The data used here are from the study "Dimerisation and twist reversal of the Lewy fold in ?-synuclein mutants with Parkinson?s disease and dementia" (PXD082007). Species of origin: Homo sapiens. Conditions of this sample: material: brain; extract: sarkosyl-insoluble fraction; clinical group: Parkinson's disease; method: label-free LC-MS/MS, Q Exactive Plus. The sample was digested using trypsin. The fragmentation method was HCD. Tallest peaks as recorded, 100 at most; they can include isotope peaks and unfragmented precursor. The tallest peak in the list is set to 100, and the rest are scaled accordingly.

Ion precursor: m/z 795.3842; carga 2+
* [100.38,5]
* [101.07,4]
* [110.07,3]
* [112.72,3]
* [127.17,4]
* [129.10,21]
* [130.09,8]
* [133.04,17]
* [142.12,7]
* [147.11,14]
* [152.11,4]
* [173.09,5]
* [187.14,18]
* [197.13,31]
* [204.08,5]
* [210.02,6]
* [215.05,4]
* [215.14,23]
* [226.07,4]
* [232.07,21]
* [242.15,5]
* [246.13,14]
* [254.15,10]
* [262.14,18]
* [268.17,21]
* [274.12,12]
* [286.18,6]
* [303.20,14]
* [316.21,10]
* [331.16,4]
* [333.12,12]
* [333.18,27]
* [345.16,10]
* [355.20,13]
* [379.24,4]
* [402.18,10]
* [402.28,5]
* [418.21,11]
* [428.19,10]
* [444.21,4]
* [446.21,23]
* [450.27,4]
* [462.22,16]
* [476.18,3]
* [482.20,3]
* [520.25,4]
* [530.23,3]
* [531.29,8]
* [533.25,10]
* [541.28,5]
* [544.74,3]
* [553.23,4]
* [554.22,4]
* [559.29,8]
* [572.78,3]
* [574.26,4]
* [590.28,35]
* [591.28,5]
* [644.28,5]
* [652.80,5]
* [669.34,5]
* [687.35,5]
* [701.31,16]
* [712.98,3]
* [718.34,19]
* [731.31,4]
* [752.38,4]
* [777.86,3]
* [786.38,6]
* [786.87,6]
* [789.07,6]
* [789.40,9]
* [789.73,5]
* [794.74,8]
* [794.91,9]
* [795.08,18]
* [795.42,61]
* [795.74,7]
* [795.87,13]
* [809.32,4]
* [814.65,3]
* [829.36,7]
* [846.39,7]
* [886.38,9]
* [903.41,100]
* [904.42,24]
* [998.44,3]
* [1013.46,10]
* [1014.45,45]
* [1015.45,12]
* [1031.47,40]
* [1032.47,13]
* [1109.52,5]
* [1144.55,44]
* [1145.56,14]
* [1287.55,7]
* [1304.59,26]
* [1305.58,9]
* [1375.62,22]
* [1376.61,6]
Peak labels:
mz,ion
903.41,y9
1014.45,y10-NH3
1144.55,y11
1031.47,y10
590.28,y6
197.13,b2-H2O
333.18,y3
1304.59,y12
904.42,y9 iso1
215.14,b2
446.21,b4
1375.62,y13
232.07,int AC[+57.0215]
268.17,b3-H2O
129.10,y1-H2O
718.34,y7
262.14,y2
187.14,a2
133.04,C(cam) immonium
701.31,y7-NH3
462.22,y4
147.11,y1
1145.56,y11 iso1
246.13,int C[+57.0215]L-CO
1032.47,y10 iso1
333.12,int TAC[+57.0215]
1015.45,y10-NH3 iso1
274.12,int C[+57.0215]L
418.21,a4
1013.46,y10-H2O
345.16,int AC[+57.0215]L
428.19,b4-H2O
533.25,y5
402.18,int C[+57.0215]LQ
886.38,y9-NH3
531.29,a5
559.29,b5
130.09,y1-NH3
846.39,y8
1287.55,y12-NH3
829.36,y8-NH3
786.87,precursor-NH3²⁺
786.38,precursor-H2O²⁺
286.18,b3
242.15,int LQ
173.09,int TA
669.34,b6-H2O
591.28,y6 iso1
687.35,b6
644.28,y12-NH3²⁺
652.80,y12²⁺
541.28,b5-H2O
204.08,int AC[+57.0215]-CO
101.07,Q immonium
444.21,y4-H2O
572.78,y11²⁺
Leading candidate: LTAC[+57.0215]LQGQQGAEADK
Probability: 99%
PTMs: carbamidomethylation on C4 | Matched intensity: 74% | Cleavages seen: 13 of 14 | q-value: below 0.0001 | Taxon: Homo sapiens | Residues whose order the peaks leave open: L1-T2